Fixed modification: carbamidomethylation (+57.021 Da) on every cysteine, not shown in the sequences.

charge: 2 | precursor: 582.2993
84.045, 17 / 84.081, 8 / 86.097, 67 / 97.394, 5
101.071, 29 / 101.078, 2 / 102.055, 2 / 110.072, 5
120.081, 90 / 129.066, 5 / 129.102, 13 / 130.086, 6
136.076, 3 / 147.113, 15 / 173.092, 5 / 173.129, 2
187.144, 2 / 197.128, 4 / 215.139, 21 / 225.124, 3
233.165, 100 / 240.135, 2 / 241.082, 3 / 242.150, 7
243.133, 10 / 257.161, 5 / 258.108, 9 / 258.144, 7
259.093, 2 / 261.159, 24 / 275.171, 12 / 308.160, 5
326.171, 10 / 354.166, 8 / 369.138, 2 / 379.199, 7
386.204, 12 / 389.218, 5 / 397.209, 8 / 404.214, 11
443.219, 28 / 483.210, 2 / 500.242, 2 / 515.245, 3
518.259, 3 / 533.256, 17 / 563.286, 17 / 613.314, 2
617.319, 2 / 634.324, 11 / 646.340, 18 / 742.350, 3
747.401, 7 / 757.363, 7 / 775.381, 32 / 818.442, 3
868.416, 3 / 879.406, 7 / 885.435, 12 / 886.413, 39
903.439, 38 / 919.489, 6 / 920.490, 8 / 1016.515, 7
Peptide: FLQELEEQK (high, 99%)
PTMs: none
Formula: C52H82N12O18
Error: -2.5 ppm
Intensity explained: 81%
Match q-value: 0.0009
Residues whose order the peaks leave open: none
Fragment ions: 233.17 is a2; 120.08 is immonium F; 86.10 is immonium L/I; 886.41 is y7-NH3; 903.44 is y7; 775.38 is y6; 101.07 is immonium Q; 443.22 is y7-H2O++; 261.16 is b2; 215.14 is int EL-CO; 646.34 is y5; 533.26 is y4; 84.05 is immonium E-H2O; 147.11 is y1; 129.10 is y1-H2O; 275.17 is y2; 386.20 is y3-H2O; 885.44 is y7-H2O; 404.21 is y3; 243.13 is int EL; 258.11 is int QE; 84.08 is immonium K-NH3; 1016.52 is y8; 258.14 is y2-NH3; 242.15 is int LQ; 130.09 is y1-NH3; 257.16 is y2-H2O; 389.22 is b3; 241.08 is int EE-H2O; 225.12 is int EL-H2O; 515.25 is y4-H2O; 518.26 is b4; 259.09 is int EE; 102.06 is immonium E

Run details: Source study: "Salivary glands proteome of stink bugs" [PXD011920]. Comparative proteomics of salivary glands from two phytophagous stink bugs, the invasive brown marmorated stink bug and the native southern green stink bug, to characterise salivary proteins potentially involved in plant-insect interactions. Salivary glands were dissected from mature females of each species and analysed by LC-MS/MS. Sample details: material: salivary glands (mature females); extract: soluble protein, trypsin digest. Digestion: trypsin. Spectra from Q Exactive Plus.